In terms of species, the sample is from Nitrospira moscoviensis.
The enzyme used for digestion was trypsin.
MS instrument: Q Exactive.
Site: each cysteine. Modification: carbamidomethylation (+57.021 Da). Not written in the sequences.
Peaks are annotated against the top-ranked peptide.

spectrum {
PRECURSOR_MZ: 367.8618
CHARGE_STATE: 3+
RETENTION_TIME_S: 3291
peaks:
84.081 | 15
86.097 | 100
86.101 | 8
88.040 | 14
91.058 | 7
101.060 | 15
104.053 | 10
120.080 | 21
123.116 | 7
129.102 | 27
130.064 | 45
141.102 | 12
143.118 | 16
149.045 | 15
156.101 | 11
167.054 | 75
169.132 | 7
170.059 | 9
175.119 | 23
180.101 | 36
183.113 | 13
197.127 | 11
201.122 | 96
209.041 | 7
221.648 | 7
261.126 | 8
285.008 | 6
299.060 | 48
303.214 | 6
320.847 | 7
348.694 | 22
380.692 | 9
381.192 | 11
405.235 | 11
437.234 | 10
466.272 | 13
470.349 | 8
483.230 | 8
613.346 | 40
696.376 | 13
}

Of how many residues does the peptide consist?
8 residues in total.

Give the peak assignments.
imm K-NH3: 84.081
imm L/I: 86.097
a1: 88.040
imm M: 104.053
imm F: 120.080
y1: 175.119
a2: 201.122
LM(+15.99) internal: 261.126
y2: 303.214
y5-CH4SO++: 348.694
y5++: 380.692
y6-CH4SO++: 405.235
y6++: 437.234
y3: 466.272
y4: 613.346
y5-CH4SO: 696.376

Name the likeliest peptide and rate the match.
1. DLLM(+15.99)FYKR - high, 99%

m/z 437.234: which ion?
m/z 437.234 corresponds to y6++, i.e. the last 6 residues (LMFYKR), charge 2+.

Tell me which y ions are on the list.
y1, y2, y3, y4, y5 and y6.